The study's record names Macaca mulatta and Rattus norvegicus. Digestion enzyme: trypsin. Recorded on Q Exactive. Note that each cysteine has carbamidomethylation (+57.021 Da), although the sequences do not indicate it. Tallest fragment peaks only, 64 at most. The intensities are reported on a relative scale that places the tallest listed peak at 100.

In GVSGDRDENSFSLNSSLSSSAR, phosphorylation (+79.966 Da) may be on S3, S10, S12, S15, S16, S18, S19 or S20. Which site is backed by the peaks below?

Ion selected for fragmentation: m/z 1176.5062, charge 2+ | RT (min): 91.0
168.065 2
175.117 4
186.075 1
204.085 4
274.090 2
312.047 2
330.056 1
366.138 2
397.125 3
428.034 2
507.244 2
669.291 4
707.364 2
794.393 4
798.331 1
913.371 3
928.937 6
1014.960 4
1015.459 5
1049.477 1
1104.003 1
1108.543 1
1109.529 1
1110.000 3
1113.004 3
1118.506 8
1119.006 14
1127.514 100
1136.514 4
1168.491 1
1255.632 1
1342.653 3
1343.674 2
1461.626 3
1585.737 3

The site turns out to be S3: GVS[Phospho]GDRDENSFSLNSSLSSSAR. Fits S3, not S10: y17++ at 928.937, y19++ at 1014.960 and y13+ at 1342.653. Looking at y17++ at 928.937, y19++ at 1014.960 and y13+ at 1342.653, the match is with S3, not with S12. The fragment evidence, y8+ at 794.393, y17++ at 928.937 and y19++ at 1014.960, agrees with S3 but not with S15.

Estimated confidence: 99%
Fragment matches: prec-H3PO4++ 1127.514 | y17++ 928.937 | y19++ iso1 1015.459 | y1+ 175.117 | b7-H3PO4+ 669.291 | y8+ 794.393 | y19++ 1014.960 | y13+ 1342.653 | y15+ 1585.737 | y5+ 507.244 | y7+ 707.364 | b8-H3PO4+ 798.331 | y20-H3PO4++ 1049.477 | y11+ 1108.543 | y12+ 1255.632